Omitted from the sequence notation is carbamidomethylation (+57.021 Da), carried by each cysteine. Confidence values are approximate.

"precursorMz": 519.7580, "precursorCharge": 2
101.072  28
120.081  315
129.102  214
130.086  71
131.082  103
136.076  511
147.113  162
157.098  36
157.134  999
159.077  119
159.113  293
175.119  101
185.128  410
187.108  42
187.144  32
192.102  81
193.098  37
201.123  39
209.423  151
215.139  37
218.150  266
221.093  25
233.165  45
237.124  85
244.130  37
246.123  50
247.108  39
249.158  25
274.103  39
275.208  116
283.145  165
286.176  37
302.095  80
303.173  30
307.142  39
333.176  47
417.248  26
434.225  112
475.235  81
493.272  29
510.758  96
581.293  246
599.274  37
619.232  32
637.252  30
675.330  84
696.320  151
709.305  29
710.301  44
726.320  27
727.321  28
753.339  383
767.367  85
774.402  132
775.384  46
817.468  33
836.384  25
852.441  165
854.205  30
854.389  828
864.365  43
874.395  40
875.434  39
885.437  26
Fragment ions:
| m/z | ion |
|---|---|
| 147.113 | y(1) |
| 218.150 | y(2) |
| 333.176 | y(3) |
| 434.225 | y(4) |
| 581.293 | y(5) |
| 696.320 | y(6) |
| 753.339 | y(7) |
| 854.389 | y(8) |
| 185.128 | b(2) |
| 286.176 | b(3) |
| 129.102 | y(1)-H2O |
| 130.086 | y(1)-NH3 |
| 201.123 | y(2)-NH3 |
| 836.384 | y(8)-H2O |
| 475.235 | y(9)-H2O²⁺ |
| 874.395 | b(9)-H2O |
| 157.134 | a(2) |
| 510.758 | parent-H2O²⁺ |
| 131.082 | int TG-CO |
| 159.077 | int TG |
| 187.144 | int LT-CO |
| 215.139 | int LT |
| 274.103 | int TGD |
| 120.081 | imm F |
Hits:
- ALTGDFTDAK - 0.99
Elemental formula: C45H71N11O17 | Calculated monoisotopic mass: 1037.5029 Da | Mass error: -1.4 ppm | Matched intensity: 62% | Backbone bonds with an ion: 8 of 9 | From protein: Diaminopimelate epimerase (dapF, A0A3S6QUV2) | Taxon: Liquorilactobacillus hordei | Observed mass: 1037.501 Da | Stretches of unproven order: A1-L2

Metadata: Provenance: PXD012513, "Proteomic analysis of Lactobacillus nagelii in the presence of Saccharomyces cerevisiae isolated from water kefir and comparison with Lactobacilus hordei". Conditions of this sample: organism: Liquorilactobacillus hordei; strain: TMW 1.1822; material: whole culture cells; treatment: none (single culture); time: 10 hour; medium: water kefir medium. Proteolysis: trypsin. The instrument in this experiment was Q Exactive HF; ions were fragmented by HCD.